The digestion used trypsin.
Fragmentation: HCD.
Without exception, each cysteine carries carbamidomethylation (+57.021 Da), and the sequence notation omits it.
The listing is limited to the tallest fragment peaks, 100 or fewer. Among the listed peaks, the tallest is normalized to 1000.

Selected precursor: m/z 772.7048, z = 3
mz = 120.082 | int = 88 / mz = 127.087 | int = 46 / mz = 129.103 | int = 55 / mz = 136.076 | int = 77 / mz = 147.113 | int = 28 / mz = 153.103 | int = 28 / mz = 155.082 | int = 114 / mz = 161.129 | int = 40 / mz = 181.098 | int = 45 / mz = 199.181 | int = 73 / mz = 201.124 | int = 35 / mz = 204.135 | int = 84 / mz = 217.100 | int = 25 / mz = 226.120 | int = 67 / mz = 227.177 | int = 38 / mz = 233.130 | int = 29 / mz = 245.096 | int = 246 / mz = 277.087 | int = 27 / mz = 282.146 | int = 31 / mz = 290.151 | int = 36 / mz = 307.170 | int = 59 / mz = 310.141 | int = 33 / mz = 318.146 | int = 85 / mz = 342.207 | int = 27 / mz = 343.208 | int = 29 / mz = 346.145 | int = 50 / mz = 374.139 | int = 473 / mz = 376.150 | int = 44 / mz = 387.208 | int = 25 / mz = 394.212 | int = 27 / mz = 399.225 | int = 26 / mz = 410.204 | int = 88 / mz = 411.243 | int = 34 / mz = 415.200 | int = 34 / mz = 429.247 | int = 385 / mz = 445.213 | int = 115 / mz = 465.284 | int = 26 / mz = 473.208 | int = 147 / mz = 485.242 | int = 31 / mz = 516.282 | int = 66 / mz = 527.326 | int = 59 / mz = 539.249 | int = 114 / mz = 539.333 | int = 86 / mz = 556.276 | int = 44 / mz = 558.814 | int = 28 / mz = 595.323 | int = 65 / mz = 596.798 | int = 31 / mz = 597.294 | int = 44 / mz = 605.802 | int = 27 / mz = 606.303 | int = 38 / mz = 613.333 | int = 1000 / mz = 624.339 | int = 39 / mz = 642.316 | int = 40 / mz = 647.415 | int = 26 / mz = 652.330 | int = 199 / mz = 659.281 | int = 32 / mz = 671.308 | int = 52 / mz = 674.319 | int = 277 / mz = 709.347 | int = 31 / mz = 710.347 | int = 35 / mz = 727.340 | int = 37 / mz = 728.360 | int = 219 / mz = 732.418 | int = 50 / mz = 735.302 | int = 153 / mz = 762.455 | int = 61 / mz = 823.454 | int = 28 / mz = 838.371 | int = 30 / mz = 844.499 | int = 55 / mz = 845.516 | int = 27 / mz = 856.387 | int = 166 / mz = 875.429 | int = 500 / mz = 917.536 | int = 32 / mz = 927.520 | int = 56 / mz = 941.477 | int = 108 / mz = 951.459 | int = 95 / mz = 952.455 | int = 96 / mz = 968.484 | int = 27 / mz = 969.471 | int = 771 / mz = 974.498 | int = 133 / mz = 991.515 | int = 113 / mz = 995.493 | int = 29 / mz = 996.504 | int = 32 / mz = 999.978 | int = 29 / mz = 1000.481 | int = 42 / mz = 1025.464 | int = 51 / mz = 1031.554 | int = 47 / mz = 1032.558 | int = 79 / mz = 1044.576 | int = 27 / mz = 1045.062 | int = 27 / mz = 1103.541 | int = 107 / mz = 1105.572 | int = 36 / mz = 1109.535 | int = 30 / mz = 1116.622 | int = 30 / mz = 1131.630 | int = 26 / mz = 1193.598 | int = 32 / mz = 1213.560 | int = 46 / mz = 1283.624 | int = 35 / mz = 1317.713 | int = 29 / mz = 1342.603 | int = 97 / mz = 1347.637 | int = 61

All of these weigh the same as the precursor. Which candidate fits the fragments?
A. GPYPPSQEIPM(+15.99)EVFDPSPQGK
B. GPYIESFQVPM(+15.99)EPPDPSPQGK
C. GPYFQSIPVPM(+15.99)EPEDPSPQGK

A

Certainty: secure
Ion assignments: y6 at 613.333, b9 at 969.471, y8 at 875.429, int(PM(+15.99)E) at 374.139, y4 at 429.247, y12++ at 674.319, int(PM(+15.99)) at 245.096, y7 at 728.360, int(PPSQEI) at 652.330, b8 at 856.387, int(PM(+15.99)EVFD) at 735.302, int(PM(+15.99)EV) at 473.208, y9 at 974.498, int(YPPS) at 445.213, b2 at 155.082, int(PPSQE) at 539.249, a9 at 941.477, y10 at 1103.541, b12 at 1342.603, y17++ at 951.459, immonium F at 120.082, int(PPSQ) at 410.204, b3 at 318.146, y2 at 204.135, immonium Y at 136.076, int(PQ) at 226.120, y5 at 516.282, y6-H2O at 595.323, y12 at 1347.637, y6++ at 307.170, y1-H2O at 129.103, b11 at 1213.560, a2 at 127.087, y18++ 13C at 1000.481, y12-CH4SO++ at 642.316, b7 at 727.340, a3 at 290.151, y7-H2O at 710.347, y12-CH4SO at 1283.624, b4 at 415.200, int(PPS) at 282.146, b8-H2O at 838.371, y18++ at 999.978, y1 at 147.113, int(M(+15.99)E) at 277.087, int(PM(+15.99)-CO) at 217.100